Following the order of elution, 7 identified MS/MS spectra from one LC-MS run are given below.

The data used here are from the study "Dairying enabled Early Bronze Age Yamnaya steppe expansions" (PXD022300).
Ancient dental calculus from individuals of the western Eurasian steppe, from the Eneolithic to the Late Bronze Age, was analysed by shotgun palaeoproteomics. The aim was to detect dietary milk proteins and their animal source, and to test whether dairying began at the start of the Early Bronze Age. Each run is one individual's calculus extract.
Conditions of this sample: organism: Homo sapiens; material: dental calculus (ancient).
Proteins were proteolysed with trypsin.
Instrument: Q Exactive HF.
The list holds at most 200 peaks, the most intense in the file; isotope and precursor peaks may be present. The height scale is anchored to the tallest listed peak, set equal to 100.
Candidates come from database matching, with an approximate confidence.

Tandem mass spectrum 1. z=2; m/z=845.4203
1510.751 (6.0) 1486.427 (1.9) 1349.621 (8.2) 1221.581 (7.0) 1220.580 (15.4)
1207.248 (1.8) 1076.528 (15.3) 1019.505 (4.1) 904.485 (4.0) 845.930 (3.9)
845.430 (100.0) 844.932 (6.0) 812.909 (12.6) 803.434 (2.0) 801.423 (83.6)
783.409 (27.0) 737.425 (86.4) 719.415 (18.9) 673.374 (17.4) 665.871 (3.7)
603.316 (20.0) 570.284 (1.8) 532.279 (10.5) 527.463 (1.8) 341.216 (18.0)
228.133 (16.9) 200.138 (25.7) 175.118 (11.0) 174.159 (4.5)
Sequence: NLLEGSGN(+0.98)TTVATQQR
Chance of being right: 99%
Precursor mass error: -4.1 ppm | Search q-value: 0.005 | Precursor neutral mass: 1688.826 Da
Marked peaks: y1 (175.118), a2 (200.138), b2 (228.133), b3 (341.216), y4 (532.279), y5 (603.316), y7 (803.434), y8 (904.485), y9 (1019.505), y10 (1076.528), y12 (1220.580), y12 13C (1221.581), y13 (1349.621)

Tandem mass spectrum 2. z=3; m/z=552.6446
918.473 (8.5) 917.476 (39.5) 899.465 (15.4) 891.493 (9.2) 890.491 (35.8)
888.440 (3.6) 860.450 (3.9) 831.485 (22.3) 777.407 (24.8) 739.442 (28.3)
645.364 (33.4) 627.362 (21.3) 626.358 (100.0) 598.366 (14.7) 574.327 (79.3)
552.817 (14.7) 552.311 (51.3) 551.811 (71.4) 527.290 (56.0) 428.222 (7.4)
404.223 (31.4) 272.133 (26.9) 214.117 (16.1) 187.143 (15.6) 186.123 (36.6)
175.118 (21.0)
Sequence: RGN(+0.98)VVVLGGGTAGLSAAR
Chance of being right: 95%
Precursor mass error: +0.3 ppm | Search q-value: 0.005 | Precursor neutral mass: 1654.912 Da
Marked peaks: y1 (175.118), y4 (404.223), b4 (428.222), b5 (527.290), y6 (574.327), a6 (598.366), b6 (626.358), b6 13C (627.362), y7 (645.364), b7 (739.442), y10 (860.450), y11-H2O (899.465), y11 (917.476), y11 13C (918.473)

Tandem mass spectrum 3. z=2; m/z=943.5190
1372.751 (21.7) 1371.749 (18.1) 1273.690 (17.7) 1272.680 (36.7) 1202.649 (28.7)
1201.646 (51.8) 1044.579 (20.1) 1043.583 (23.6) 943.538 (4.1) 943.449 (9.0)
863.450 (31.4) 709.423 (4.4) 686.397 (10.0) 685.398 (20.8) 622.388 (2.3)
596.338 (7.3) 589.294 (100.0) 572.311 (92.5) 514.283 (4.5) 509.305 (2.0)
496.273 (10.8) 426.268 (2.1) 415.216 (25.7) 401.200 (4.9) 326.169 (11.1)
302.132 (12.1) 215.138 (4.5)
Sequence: LTEAVVAGTGTTVIPAGTAR via the M+1 peak
Chance of being right: 90%
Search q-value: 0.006 | Precursor neutral mass: 1885.023 Da (M+1 peak)
Marked peaks: b2 (215.138), int. TEA (302.132), b3-H2O (326.169), int. TEAV (401.200), b4 (415.216), b5-H2O (496.273), b5 (514.283), y6 (572.311), y7 (685.398), y7 13C (686.397), y11 (1043.583), y11 13C (1044.579), y13 (1201.646), y13 13C (1202.649), y14 (1272.680), y14 13C (1273.690), y15 (1371.749), y15 13C (1372.751)

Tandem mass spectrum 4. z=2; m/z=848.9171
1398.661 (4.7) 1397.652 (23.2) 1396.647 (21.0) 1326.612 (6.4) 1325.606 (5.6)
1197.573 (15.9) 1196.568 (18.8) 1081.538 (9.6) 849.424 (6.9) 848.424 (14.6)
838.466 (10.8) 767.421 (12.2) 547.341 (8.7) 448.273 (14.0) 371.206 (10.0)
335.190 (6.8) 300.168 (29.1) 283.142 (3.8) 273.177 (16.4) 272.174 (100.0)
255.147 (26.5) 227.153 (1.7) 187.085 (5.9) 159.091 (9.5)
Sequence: WIAEN(+0.98)GGEAGYVITSK via the M+1 peak
Chance of being right: 90%
Precursor neutral mass: 1695.820 Da (M+1 peak)
Marked peaks: immonium W (159.091), a2 (272.174), a2 13C (273.177), b2 (300.168), y3 (335.190), b3 (371.206), y4 (448.273), y5 (547.341), y7 (767.421), y8 (838.466), y11 (1081.538), y12 (1196.568), y12 13C (1197.573), y13 (1325.606), y13 13C (1326.612), y14 (1396.647), y14 13C (1397.652), y14 13C2 (1398.661)

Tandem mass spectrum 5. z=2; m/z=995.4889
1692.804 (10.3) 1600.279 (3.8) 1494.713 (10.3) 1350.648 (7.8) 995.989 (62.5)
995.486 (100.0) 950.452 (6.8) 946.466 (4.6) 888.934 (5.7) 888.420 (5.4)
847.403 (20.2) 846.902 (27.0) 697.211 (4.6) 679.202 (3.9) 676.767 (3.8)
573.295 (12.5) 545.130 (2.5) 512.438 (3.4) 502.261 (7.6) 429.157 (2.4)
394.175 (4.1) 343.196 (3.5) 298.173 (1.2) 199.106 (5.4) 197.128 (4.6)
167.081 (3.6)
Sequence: VPTPTGSATDLTFEAPRET
Chance of being right: 90%
Precursor mass error: -2.9 ppm | Precursor neutral mass: 1988.963 Da | Specificity: one end was not made by the enzyme
Marked peaks: b2 (197.128), int. PT (199.106), b3 (298.173), y4 (502.261), y5 (573.295), y16^2 (846.902), y16^2 13C (847.403), y17-H2O^2 (888.420), y8 (950.452), precursor^2 (995.486), precursor^2 13C (995.989), y12 (1350.648), y14 (1494.713), y16 (1692.804)

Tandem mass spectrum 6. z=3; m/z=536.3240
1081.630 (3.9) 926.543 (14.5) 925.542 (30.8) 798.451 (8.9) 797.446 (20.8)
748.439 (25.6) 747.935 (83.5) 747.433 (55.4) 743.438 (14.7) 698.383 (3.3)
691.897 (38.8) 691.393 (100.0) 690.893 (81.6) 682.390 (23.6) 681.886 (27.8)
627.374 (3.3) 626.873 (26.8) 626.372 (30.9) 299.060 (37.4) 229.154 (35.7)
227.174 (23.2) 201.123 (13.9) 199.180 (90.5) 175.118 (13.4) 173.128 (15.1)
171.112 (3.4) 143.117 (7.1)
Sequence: ILEGLGVKVDRPTPL
Chance of being right: 99%
Precursor mass error: +3.0 ppm | Precursor neutral mass: 1605.950 Da | Specificity: one end was not made by the enzyme
Marked peaks: int. GL-CO (143.117), int. GL (171.112), a2 (199.180), b2 (227.174), y2 (229.154), y12^2 (626.372), y12^2 13C (626.873), y12^2 13C2 (627.374), y13-H2O^2 (681.886), y13-H2O^2 13C (682.390), y13^2 (690.893), y13^2 13C (691.393), y13^2 13C2 (691.897), y6 (698.383), y14^2 (747.433), y14^2 13C (747.935), y14^2 13C2 (748.439), y7 (797.446), y7 13C (798.451), y8 (925.542), y8 13C (926.543), y10 (1081.630)

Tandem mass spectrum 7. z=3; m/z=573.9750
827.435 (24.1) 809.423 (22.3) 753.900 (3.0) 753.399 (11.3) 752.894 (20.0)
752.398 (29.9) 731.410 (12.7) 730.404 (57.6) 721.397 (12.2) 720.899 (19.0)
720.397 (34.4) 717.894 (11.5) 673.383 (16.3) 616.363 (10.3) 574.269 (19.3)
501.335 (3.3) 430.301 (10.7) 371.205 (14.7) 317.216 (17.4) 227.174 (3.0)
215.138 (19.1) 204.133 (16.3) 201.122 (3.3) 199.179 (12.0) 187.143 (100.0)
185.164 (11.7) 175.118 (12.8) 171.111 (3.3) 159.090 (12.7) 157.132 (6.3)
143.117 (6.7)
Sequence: TILHFGSAYGGN(+0.98)ALLGK
Chance of being right: 98%
Precursor mass error: +2.3 ppm | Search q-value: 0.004 | Precursor neutral mass: 1718.903 Da
Marked peaks: int. LG-CO (143.117), int. LG (171.111), a2 (187.143), int. IL-CO (199.179), y2 (204.133), b2 (215.138), int. IL (227.174), y3 (317.216), y4 (430.301), y5 (501.335), y6 (616.363), y7 (673.383), y8 (730.404), y8 13C (731.410), b8-H2O (809.423), b8 (827.435)